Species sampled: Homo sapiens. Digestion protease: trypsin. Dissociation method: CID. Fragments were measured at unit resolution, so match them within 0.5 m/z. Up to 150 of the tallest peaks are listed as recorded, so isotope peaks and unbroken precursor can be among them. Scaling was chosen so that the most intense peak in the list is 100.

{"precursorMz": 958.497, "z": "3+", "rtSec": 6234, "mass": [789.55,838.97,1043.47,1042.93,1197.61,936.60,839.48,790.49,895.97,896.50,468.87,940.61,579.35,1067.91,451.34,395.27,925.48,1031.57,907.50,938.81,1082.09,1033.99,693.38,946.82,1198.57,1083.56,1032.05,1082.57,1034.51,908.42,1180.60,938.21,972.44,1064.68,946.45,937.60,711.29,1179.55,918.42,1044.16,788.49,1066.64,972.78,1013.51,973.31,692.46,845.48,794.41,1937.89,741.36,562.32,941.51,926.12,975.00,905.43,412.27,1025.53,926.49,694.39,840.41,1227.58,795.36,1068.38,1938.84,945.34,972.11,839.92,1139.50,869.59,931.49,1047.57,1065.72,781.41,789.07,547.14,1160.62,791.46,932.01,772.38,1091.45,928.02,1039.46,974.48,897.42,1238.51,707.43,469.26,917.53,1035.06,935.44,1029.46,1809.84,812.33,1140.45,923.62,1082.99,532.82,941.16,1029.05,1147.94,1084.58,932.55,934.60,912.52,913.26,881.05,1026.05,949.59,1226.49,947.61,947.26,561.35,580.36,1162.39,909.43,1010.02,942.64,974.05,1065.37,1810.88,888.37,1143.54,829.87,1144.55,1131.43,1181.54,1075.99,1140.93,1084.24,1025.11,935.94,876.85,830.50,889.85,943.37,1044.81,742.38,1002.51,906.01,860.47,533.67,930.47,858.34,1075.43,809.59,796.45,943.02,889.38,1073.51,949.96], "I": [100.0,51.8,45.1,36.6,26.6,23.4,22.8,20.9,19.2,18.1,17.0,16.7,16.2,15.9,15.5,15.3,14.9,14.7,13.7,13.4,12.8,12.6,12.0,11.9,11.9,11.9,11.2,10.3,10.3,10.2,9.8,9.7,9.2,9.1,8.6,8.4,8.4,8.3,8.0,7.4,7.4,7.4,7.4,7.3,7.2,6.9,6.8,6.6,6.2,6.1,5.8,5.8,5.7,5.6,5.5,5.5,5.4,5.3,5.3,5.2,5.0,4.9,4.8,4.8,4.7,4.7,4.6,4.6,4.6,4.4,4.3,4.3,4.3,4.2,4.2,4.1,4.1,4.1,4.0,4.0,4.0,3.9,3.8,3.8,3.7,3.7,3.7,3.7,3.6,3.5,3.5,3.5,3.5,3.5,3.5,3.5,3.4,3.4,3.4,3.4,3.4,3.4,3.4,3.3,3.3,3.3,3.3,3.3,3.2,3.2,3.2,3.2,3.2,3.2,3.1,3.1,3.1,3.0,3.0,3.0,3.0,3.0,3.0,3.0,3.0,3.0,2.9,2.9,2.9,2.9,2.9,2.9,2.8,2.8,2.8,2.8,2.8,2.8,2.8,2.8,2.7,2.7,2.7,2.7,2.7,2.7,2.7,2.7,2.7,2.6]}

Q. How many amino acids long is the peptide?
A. A total of 24 residues.

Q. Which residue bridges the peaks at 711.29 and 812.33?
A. The gap equals 101.04 and corresponds to threonine (T), which has a residue mass of 101.05.

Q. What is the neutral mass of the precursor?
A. 2872.469 Da; that is (m/z − 1.00728) times 3.

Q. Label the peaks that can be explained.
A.
| m/z | ion |
|---|---|
| 451.34 | y1+ +K(tmtpro) |
| 579.35 | y2+ +Q |
| 692.46 | y3+ +I |
| 789.55 | y4+ +P |
| 395.27 | y4++ |
| 936.60 | y5+ +F |
| 468.87 | y5++ |
| 1064.68 | y6+ +Q |
| 838.97 | y12++ |
| 895.97 | y13++ +N |
| 946.82 | y14++ +T |
| 975.00 | y15++ +G |
| 1031.57 | y16++ +L |
| 1082.09 | y17++ +T |
| 711.29 | b7+ |
| 812.33 | b8+ +T |
| 925.48 | b9+ +L |
| 1083.56 | b11+ +GT |
| 1197.61 | b12+ +N |
| 1809.84 | b18+ |
| 1937.89 | b19+ +Q |
| 1043.47 | b20++ +F |
| 561.35 | y2-H2O+ |
| 562.32 | y2-NH3+ |
| 693.38 | b7-H2O+ |
| 794.41 | b8-H2O+ |
| 907.50 | b9-H2O+ |
| 1179.55 | b12-H2O+ |
| 1033.99 | b20-H2O++ |
| 580.36 | y2+ isotope |
| 790.49 | y4+ isotope |
| 937.60 | y5+ isotope |
| 1198.57 | b12+ isotope |
| 1810.88 | b18+ isotope |
| 1938.84 | b19+ isotope |

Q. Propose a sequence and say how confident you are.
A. NTPSPDVTLGTNPGTEDIQFPIQK(tmtpro)
Chance of being right: 99%

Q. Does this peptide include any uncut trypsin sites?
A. Zero missed sites.